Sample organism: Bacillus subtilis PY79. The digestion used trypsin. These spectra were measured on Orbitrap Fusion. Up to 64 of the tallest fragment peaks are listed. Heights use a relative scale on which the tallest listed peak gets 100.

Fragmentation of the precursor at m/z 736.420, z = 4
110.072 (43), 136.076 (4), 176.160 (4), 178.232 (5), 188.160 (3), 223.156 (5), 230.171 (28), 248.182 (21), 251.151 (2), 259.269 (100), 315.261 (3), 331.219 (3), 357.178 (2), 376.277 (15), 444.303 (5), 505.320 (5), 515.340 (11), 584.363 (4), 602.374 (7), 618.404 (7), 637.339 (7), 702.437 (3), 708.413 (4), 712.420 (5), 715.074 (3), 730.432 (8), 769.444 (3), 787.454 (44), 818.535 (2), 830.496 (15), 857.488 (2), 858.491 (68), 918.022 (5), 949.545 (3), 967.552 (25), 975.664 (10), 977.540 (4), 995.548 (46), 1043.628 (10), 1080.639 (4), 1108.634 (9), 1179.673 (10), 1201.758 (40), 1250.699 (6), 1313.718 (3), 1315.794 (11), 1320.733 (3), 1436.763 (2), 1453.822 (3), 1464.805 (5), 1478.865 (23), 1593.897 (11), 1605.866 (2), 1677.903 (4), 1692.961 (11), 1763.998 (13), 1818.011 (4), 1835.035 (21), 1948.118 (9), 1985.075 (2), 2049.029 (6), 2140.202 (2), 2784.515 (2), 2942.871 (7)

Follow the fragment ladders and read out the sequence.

Precursor m/z = 736.420, charge = 4+, neutral mass = 2941.651 Da.

The y series goes from the C-terminus, and its starting value is water plus a proton (19.018):
y1 376.277: +357.259 = K(+229.16)
y2 505.320: +129.043 = E
y3 618.404: +113.084 = L/I
y4 975.664: +357.260 = K(+229.16)
y6 1201.758: +226.094 = a gap (could be E + P, in either order)
y7 1315.794: +114.036 = N
y8 1478.865: +163.071 = Y
y9 1593.897: +115.032 = D
y10 1692.961: +99.064 = V
y11 1763.998: +71.037 = A
y12 1835.035: +71.037 = A
y13 1948.118: +113.083 = L/I
MH+ exceeds the last y ion by 994.54, corresponding to a stretch of undetermined residues

Series: b; read from: N-terminus; start: a proton (1.007):
b1 331.219: +330.212 = T with the terminal +229.16
b2 444.303: +113.084 = L/I
b3 515.340: +71.037 = A
b4 602.374: +87.034 = S
b5 730.432: +128.058 = Q
b6 787.454: +57.022 = G
b7 858.491: +71.037 = A
b8 995.548: +137.057 = H
b9 1108.634: +113.086 = L/I
b10 1179.673: +71.039 = A
b11 1250.699: +71.026 = A
b13 1464.805: +214.106 = a gap (could be D + V, in either order)

These singly charged ions give only part of the sequence: (tmt)-TLASQGAHLAAVDYN[226.094 Da]K(tmt)LEK(tmt). Leu and Ile weigh the same, so both are written L.

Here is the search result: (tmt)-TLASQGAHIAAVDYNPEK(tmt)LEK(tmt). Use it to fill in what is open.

226.094: PE, 226.095 by calculation
Calculated mass 2941.648 Da; observed 2941.651 Da.

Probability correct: 99%
Peak assignments: 110.07 (H immonium), 136.08 (Y immonium), 223.16 (internal HI-CO), 230.17 (tag ion), 251.15 (internal HI), 331.22 (b1), 357.18 (internal AAVD), 376.28 (y1), 444.30 (b2), 505.32 (y2), 515.34 (b3), 584.36 (b4-H2O), 602.37 (b4), 618.40 (y3), 702.44 (a5), 712.42 (b5-H2O), 730.43 (b5), 769.44 (b6-H2O), 787.45 (b6), 830.50 (a7), 858.49 (b7), 918.02 (y12 2+), 967.55 (a8), 975.66 (y4), 977.54 (b8-H2O), 995.55 (b8), 1080.64 (a9), 1108.63 (b9), 1179.67 (b10), 1201.76 (y6), 1250.70 (b11), 1315.79 (y7), 1464.81 (b13), 1478.87 (y8), 1593.90 (y9), 1692.96 (y10), 1764.00 (y11), 1818.01 (y12-NH3), 1835.04 (y12), 1948.12 (y13)